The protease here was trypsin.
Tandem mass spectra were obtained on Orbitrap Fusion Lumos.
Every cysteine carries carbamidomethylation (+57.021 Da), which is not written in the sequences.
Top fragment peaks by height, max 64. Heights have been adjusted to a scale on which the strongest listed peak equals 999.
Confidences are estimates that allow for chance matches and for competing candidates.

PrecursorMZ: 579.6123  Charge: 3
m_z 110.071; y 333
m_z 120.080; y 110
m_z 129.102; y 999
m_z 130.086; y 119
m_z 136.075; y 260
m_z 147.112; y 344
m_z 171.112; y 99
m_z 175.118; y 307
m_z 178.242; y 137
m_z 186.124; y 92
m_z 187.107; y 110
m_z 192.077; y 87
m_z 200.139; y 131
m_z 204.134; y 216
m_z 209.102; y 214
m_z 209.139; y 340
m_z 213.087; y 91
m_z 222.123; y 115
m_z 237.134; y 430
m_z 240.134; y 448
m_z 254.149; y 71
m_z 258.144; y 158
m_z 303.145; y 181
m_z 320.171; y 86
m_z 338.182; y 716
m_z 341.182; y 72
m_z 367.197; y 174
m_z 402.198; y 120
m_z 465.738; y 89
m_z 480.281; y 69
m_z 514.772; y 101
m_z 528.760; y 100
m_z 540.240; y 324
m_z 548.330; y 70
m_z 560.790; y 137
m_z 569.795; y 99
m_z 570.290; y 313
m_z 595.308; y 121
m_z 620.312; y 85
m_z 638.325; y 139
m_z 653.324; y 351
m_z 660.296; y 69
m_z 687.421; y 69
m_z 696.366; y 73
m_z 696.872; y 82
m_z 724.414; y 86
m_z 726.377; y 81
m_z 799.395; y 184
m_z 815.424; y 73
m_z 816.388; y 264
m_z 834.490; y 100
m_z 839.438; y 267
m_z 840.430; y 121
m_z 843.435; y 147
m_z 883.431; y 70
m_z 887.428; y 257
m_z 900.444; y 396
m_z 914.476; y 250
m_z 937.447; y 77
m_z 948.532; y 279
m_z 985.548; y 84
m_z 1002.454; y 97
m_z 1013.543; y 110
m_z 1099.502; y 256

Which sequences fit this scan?
HVTGKDPDAYLSDYR (0.99)

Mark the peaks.
y1 (175.118) | y4 (540.240) | y5 (653.324) | y6 (816.388) | y7 (887.428) | y8 (1002.454) | y9 (1099.502) | b2 (237.134) | b3 (338.182) | b6 (638.325) | b3-H2O (320.171) | b6-H2O (620.312) | a2 (209.139) | VTG-H2O internal (240.134) | VTG internal (258.144) | KDP internal (341.182) | TGKD internal (402.198) | H immonium (110.071) | Y immonium (136.075)

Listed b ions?
b2, b3 and b6.

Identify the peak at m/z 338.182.
The ion b3 gives the peak at m/z 338.182; it corresponds to the first 3 residues (HVT), charge 1+.

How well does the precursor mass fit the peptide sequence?
Referenced to the computed m/z of 579.6128, the error is -0.9 ppm.